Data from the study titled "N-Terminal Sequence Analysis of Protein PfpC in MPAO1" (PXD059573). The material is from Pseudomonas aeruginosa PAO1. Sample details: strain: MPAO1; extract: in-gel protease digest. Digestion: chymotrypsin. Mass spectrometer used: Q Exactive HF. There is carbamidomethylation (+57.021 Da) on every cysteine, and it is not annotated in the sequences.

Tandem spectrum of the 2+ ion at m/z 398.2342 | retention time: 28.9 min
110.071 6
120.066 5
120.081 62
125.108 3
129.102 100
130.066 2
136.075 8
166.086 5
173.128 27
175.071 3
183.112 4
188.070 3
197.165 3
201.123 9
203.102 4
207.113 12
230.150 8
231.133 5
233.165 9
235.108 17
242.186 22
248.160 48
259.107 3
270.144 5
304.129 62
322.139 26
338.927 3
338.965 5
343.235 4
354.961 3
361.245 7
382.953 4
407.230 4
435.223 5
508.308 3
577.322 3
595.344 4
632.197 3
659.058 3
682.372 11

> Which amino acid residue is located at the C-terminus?
T = threonine.

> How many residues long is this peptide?
Its length is 7 residues.

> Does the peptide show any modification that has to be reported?
The answer is no.

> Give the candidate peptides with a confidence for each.
ISSFIKT (0.99)

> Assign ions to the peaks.
y(1)	120.066
y(2)	248.160
y(3)	361.245
y(4)	508.308
y(5)	595.344
y(6)	682.372
b(2)	201.123
b(4)	435.223
y(2)-H2O	230.150
y(2)-NH3	231.133
y(3)-H2O	343.235
b(2)-H2O	183.112
b(3)-H2O	270.144
a(2)	173.128
a(4)	407.230
SSF-H2O internal	304.129
SSF internal	322.139
imm(F)	120.081